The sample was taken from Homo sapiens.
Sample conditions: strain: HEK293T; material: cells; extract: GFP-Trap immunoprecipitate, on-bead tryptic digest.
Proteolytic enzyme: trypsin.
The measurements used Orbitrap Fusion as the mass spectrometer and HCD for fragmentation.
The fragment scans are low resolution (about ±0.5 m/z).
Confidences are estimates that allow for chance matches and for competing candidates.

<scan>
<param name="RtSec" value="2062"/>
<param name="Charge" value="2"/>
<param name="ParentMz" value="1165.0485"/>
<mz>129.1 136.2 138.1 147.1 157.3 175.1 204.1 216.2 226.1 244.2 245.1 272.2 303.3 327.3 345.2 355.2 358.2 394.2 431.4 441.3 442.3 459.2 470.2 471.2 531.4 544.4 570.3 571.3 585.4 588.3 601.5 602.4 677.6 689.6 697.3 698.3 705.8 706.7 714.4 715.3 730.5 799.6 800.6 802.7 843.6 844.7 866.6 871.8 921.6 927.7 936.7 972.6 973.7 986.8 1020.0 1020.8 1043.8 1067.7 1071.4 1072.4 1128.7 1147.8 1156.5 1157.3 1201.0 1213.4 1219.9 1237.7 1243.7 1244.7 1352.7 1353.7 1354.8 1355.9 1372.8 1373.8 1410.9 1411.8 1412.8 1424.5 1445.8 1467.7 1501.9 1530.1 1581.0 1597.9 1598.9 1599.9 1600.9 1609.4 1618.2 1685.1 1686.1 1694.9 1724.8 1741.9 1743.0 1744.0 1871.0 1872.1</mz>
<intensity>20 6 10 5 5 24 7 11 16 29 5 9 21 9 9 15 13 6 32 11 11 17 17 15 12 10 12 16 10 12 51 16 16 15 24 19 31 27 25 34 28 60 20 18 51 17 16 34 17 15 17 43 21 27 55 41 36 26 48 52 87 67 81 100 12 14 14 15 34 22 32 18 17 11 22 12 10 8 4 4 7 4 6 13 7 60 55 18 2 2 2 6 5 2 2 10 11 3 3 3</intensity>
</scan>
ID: NENTEGSPQEDGVELEGLKQR
Assignment confidence: 99%
Next best: none in contention
Molecular formula: C94H153N29O40
Calculated mass: 2328.0830 Da
Precursor error: -0.2 ppm
Backbone bonds with an ion: 17 of 20
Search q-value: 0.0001
Protein: DNA topoisomerase 2-alpha (TOP2A, P11388)
Location: 1241-1261
Observed mass: 2328.082 Da
Residues whose order the peaks leave open: N1-E2, P8-Q9, G12-V13
Peak annotations: 175.1 y1 | 303.3 y2 | 431.4 y3 | 544.4 y4 | 601.5 y5 | 730.5 y6 | 843.6 y7 | 972.6 y8 | 1128.7 y10 | 1243.7 y11 | 1372.8 y12 | 1597.9 y14 | 799.6 y14++ | 1685.1 y15 | 1741.9 y16 | 871.8 y16++ | 1871.0 y17 | 986.8 y18++ | 1043.8 y19++ | 244.2 b2 | 358.2 b3 | 459.2 b4 | 588.3 b5 | 157.3 y1-H2O | 1581.0 y14-NH3 | 1724.8 y16-NH3 | 226.1 b2-H2O | 441.3 b4-H2O | 570.3 b5-H2O | 571.3 b5-NH3 | 714.4 b7-H2O | 715.3 b7-NH3 | 216.2 a2 | 1156.5 precursor-H2O++ | 602.4 y5 M+1 | 844.7 y7 M+1 | 973.7 y8 M+1 | 1244.7 y11 M+1 | 1373.8 y12 M+1 | 1598.9 y14 M+1 | 1686.1 y15 M+1 | 1743.0 y16 M+1 | 1872.1 y17 M+1